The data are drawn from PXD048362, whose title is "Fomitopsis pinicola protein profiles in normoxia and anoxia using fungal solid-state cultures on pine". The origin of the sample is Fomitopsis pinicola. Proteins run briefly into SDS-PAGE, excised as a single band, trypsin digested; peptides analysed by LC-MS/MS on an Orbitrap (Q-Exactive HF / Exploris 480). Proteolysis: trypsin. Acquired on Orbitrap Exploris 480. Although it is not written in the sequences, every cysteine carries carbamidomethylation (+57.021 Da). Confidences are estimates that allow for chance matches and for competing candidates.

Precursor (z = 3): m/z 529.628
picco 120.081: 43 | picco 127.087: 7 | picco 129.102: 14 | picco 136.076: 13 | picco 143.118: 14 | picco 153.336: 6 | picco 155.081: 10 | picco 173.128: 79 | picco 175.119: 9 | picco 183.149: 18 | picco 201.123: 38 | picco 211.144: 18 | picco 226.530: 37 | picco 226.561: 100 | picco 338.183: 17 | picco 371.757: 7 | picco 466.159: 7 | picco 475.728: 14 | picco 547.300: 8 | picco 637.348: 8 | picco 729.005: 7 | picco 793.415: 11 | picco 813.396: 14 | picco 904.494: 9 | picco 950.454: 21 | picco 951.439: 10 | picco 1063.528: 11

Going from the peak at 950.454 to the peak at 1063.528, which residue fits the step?
Here the gap is 113.074, a match for leucine or isoleucine (L/I) with its residue mass of 113.084.

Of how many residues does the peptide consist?
13 residues long.

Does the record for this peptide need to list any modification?
No, none to report.

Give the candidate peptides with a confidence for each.
* TVLPIIHFNDVYR 99%

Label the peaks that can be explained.
173.13 [a2], 120.08 [imm F], 201.12 [b2], 950.45 [y7], 183.15 [int(LP-28)], 211.14 [int(LP)], 338.18 [y2], 813.40 [y6], 475.73 [y7(2+)], 136.08 [imm Y], 1063.53 [y8], 175.12 [y1], 637.35 [y10(2+)]

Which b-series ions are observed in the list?
b2.

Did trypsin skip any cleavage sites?
No.